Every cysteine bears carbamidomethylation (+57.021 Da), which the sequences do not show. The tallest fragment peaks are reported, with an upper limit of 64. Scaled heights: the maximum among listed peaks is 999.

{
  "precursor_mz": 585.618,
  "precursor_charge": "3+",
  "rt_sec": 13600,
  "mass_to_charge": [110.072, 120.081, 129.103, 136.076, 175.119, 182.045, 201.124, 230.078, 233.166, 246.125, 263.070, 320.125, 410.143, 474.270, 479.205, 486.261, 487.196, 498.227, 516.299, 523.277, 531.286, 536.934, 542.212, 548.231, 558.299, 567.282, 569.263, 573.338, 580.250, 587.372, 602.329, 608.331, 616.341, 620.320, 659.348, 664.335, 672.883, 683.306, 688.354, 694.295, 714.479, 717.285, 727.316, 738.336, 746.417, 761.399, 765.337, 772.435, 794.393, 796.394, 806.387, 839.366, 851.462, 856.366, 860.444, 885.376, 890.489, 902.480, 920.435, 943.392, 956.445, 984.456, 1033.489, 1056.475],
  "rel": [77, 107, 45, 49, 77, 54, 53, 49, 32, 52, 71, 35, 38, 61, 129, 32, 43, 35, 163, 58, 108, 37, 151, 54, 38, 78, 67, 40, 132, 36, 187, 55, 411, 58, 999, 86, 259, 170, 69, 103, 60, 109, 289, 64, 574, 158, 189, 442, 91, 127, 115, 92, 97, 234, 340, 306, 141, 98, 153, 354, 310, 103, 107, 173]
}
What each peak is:
- y8, 943.392
- y6, 727.316
- y7, 856.366
- y9, 1056.475
- y5, 580.250
- y4, 479.205
- imm(F), 120.081
- y1, 175.119
- b6-NH3, 569.263
- b2, 230.078
ID: DNVTGVILSEFTGCSR [99%]
Mods: only the fixed ones
Elemental formula: C73H119N21O27S
Monoisotopic mass: 1753.8305 Da
Taxon: Toxoplasma gondii
Order taken from the database: D1-N2, V3-I7, G13-S15

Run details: Species in the dataset: Homo sapiens and Toxoplasma gondii RH. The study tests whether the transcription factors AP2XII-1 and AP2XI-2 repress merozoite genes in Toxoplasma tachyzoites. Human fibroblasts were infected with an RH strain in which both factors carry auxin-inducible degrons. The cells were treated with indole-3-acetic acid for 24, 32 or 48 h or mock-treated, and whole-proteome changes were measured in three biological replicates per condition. Sample conditions: strain: RH AP2XII-1 mAID / AP2XI-2 mAID; material: infected human foreskin fibroblast cells; genotype: AP2XII-1 and AP2XI-2 conditional double knockdown (auxin-inducible degron); treatment: indole-3-acetic acid (AP2 depletion); time: 48 h; medium: DMEM with 10% fetal bovine serum. Protease for the digest: trypsin. Instrument | Q Exactive HF.